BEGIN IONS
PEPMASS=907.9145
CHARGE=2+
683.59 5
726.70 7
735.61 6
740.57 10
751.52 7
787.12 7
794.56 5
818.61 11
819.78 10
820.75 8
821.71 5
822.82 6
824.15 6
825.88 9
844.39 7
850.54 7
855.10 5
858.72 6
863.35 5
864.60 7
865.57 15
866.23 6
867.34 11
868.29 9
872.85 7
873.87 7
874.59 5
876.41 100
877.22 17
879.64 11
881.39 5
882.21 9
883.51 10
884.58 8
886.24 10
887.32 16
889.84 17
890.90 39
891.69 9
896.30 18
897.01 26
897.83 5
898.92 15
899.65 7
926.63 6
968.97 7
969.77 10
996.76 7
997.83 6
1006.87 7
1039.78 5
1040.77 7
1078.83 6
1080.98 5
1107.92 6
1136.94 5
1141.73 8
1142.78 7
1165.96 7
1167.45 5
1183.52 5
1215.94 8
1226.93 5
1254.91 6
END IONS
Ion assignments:
740.57 → y6+
926.63 → y7+
1040.77 → y8+
1141.73 → y9+
1254.91 → y10+
898.92 → precursor-H2O++
1142.78 → y9+ 13C
Assignment: WLGGM[+15.9949]LTNWSTM[+15.9949]ETR (good)
Mods: oxidation on M5 and oxidation on M12
Bonds covered: 5 of 14
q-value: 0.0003
Stretches of unproven order: W1-M5, S10-R15

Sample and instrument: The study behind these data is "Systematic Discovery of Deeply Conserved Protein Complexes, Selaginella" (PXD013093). Biological source: Selaginella moellendorffii. Sample details: run type: fraction series; material: green tissue; extract: native protein extract, size exclusion chromatography; fraction: SEC fraction 05. Proteolysis was carried out with trypsin. Tandem mass spectra were obtained on Orbitrap Fusion Lumos. MS2 resolution: low (0.5 m/z tolerance).